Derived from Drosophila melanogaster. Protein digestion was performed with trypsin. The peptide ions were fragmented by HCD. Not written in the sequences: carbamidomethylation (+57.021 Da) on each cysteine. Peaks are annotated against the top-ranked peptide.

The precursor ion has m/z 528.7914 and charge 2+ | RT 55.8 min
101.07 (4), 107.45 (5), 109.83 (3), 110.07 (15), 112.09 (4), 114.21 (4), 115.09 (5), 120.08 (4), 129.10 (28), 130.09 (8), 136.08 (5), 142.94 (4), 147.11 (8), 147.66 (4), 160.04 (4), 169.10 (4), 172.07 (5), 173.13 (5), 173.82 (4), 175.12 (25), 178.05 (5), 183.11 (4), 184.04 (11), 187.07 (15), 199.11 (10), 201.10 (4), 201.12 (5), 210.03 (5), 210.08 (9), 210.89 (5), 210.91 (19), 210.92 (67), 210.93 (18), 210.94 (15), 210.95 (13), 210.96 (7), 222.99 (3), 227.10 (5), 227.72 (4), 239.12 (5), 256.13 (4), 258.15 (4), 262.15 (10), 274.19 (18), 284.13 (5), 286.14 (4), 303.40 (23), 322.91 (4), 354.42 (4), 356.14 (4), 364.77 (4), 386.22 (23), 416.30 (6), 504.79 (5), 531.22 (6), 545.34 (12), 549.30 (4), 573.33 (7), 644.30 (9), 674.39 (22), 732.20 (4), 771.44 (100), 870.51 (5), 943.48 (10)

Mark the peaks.
112.09 [Imm-R-NH3], 175.12 [y1], 187.07 [b2], 258.15 [a3], 286.14 [b3], 356.14 [int(PEE)], 386.22 [y6++], 416.30 [y3], 545.34 [y4], 674.39 [y5], 771.44 [y6], 870.51 [y7]

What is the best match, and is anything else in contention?
ADVPEEIKR [0.99]

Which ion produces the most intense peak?
What appears at m/z 771.44 is y6, namely the last 6 residues (PEEIKR), charge 1+.

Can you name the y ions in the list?
y1, y3, y4, y5, y6 and y7.

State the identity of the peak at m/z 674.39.
The identity of the m/z 674.39 peak is y5: the last 5 residues (EEIKR), charge 1+.